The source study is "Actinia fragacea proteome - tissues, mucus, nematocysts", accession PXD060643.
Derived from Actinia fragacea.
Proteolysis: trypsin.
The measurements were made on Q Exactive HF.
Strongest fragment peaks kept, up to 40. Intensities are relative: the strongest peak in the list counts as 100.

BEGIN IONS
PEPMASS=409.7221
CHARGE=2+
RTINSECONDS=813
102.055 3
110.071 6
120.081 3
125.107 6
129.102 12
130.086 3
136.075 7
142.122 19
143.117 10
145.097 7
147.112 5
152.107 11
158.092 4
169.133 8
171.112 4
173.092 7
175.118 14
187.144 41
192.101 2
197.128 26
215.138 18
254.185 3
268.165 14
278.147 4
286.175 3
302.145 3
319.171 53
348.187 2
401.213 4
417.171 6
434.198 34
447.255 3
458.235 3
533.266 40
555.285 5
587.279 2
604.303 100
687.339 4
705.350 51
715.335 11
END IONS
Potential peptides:
* LTAVDGSR [99%]
Chemical formula: C33H59N11O13; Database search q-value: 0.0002; Observed mass: 817.430 Da; Residues whose order the peaks leave open: G6-S7
Peak identities: 143.117 (int AV-CO); 145.097 (int TA-CO); 158.092 (y1-NH3); 171.112 (int AV); 173.092 (int TA); 175.118 (y1); 187.144 (a2); 197.128 (b2-H2O); 215.138 (b2); 268.165 (b3-H2O); 286.175 (b3); 302.145 (y3-NH3); 319.171 (y3); 417.171 (y4-NH3); 434.198 (y4); 533.266 (y5); 587.279 (y6-NH3); 604.303 (y6); 687.339 (y7-H2O); 705.350 (y7)